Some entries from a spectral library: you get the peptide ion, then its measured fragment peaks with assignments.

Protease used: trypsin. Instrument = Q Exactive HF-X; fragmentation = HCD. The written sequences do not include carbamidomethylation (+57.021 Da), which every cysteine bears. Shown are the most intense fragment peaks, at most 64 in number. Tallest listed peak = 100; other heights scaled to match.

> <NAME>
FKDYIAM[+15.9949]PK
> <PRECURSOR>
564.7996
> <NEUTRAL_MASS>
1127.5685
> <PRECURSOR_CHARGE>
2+
peak_mz:101.073 | y:3
peak_mz:102.057 | y:2
peak_mz:110.073 | y:5
peak_mz:120.083 | y:14 | ann:imm F
peak_mz:129.104 | y:100 | ann:y1-H2O
peak_mz:130.088 | y:7 | ann:y1-NH3
peak_mz:136.078 | y:5 | ann:imm Y
peak_mz:147.115 | y:12 | ann:y1
peak_mz:166.064 | y:5
peak_mz:169.100 | y:3
peak_mz:173.131 | y:4
peak_mz:175.121 | y:5
peak_mz:201.127 | y:2
peak_mz:226.122 | y:3
peak_mz:226.158 | y:4 | ann:y2-H2O
peak_mz:231.153 | y:3
peak_mz:240.138 | y:2
peak_mz:244.169 | y:16 | ann:y2
peak_mz:248.165 | y:2
peak_mz:251.153 | y:4
peak_mz:258.149 | y:4
peak_mz:272.128 | y:3
peak_mz:276.176 | y:12 | ann:b2
peak_mz:279.101 | y:2
peak_mz:279.149 | y:3
peak_mz:300.933 | y:2
peak_mz:327.207 | y:2 | ann:y3-CH4SO
peak_mz:385.094 | y:4
peak_mz:391.205 | y:10 | ann:b3
peak_mz:392.193 | y:3
peak_mz:397.185 | y:3
peak_mz:406.179 | y:2
peak_mz:435.194 | y:2
peak_mz:451.189 | y:3
peak_mz:459.267 | y:2 | ann:y8-CH4SO++
peak_mz:462.243 | y:9 | ann:y4
peak_mz:463.222 | y:5 | ann:int(DYIA)
peak_mz:471.264 | y:4
peak_mz:482.753 | y:3 | ann:y8-NH3++
peak_mz:491.265 | y:11 | ann:y8++
peak_mz:500.291 | y:6
peak_mz:532.797 | y:3 | ann:prec-CH4SO++
peak_mz:533.307 | y:4
peak_mz:547.276 | y:2
peak_mz:555.282 | y:3
peak_mz:555.788 | y:4 | ann:prec-H2O++
peak_mz:575.333 | y:5 | ann:y5
peak_mz:601.342 | y:2
peak_mz:607.328 | y:2
peak_mz:610.266 | y:2
peak_mz:626.371 | y:2
peak_mz:674.397 | y:4 | ann:y6-CH4SO
peak_mz:733.380 | y:2
peak_mz:738.391 | y:11 | ann:b6
peak_mz:739.376 | y:8
peak_mz:740.355 | y:3
peak_mz:744.435 | y:4
peak_mz:789.425 | y:21 | ann:y7-CH4SO
peak_mz:849.420 | y:2
peak_mz:852.470 | y:2
peak_mz:853.424 | y:31 | ann:y7
peak_mz:855.421 | y:2
peak_mz:981.503 | y:4 | ann:y8
peak_mz:1002.563 | y:3
END
How sure: very high